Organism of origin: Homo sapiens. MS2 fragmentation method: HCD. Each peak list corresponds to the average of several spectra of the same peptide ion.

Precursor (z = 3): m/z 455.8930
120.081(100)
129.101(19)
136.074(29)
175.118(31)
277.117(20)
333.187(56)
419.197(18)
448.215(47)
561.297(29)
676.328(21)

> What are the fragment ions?
y1 +R at 175.118 | y3 +TG at 333.187 | y4 +D at 448.215 | y5 +L at 561.297 | y6 +D at 676.328 | b4 at 419.197 | a2 at 129.101 | imm. F at 120.081

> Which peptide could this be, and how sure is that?
VGDFVATDLDTGR
Certainty: 99%

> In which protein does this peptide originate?
Desmoglein-1 (DSG1, Q02413), residues 404 to 416.

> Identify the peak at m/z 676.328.
Ion y6 is the peak at m/z 676.328: the last 6 residues (DLDTGR), charge 1+.

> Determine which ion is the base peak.
That's imm. F at m/z 120.081, in other words the immonium ion of phenylalanine.